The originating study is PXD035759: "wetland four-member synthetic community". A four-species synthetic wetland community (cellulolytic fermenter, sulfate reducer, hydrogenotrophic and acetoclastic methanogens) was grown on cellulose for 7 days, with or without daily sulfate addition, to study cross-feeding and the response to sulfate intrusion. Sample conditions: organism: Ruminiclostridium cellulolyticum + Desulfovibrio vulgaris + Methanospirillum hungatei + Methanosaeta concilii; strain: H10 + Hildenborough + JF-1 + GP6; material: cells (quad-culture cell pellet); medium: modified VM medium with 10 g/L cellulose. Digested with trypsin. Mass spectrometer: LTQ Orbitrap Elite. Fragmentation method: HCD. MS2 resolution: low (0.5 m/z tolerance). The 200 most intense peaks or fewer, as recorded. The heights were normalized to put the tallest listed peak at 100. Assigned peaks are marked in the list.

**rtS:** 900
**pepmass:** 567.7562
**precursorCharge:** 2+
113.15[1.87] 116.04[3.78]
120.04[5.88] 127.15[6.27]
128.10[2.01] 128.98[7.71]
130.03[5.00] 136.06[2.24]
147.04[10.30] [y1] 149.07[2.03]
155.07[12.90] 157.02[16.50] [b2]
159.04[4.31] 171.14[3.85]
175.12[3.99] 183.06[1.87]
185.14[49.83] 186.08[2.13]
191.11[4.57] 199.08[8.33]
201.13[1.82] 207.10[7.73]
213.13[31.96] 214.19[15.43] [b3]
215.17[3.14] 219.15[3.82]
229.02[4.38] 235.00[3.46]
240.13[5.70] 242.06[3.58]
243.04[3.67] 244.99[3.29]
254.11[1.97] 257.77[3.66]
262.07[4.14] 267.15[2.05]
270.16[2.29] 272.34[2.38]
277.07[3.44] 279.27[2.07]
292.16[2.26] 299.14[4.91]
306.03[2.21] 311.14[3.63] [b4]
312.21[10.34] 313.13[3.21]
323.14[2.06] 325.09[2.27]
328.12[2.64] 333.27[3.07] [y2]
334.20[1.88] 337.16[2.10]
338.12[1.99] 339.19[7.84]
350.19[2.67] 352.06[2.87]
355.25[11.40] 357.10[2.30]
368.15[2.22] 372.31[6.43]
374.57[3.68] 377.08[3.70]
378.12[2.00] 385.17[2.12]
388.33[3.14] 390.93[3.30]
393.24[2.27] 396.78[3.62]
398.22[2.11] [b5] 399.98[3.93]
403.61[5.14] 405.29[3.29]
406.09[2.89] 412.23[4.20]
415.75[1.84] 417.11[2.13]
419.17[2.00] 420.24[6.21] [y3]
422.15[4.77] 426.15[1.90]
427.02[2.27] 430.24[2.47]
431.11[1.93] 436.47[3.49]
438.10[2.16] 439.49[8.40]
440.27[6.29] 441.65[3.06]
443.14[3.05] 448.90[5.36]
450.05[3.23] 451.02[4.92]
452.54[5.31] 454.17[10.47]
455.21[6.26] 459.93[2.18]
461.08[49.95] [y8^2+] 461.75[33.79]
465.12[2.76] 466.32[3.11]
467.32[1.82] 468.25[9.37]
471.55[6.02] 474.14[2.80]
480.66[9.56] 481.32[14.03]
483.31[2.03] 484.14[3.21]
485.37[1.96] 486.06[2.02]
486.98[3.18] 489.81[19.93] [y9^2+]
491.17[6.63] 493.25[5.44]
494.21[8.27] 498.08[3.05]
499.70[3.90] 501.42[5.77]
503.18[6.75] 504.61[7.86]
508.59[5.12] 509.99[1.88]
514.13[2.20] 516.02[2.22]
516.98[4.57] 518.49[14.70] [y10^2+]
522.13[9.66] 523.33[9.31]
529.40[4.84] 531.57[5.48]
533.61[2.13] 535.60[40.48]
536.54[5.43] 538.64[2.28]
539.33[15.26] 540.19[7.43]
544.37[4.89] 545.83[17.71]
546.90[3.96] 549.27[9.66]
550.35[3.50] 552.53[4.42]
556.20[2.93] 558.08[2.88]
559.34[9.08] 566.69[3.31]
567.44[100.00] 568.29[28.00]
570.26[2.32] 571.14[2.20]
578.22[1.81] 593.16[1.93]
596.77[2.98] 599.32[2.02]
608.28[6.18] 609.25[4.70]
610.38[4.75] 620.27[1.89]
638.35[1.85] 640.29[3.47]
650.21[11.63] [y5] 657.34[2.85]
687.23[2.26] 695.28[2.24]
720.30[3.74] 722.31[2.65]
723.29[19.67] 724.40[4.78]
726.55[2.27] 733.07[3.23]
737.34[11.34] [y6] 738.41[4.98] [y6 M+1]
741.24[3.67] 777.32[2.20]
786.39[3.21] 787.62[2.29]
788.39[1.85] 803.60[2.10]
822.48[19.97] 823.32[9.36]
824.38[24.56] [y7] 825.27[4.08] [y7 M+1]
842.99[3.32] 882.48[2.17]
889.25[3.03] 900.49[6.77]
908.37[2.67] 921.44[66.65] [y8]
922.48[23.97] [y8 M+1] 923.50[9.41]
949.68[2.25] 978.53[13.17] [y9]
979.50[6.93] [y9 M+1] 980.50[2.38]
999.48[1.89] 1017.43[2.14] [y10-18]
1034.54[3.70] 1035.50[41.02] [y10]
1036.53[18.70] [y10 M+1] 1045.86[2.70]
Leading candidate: VGGPSSDDSWK - very strong
Error: -0.9 ppm; Matched intensity: 26%; Backbone bonds with an ion: 9 of 10; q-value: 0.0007; Protein match: Glucanase (cel9Q, Q0PRN4); Location: 430-440; Species: Ruminiclostridium cellulolyticum; Cleavage: one end was not made by the enzyme; Order taken from the database: none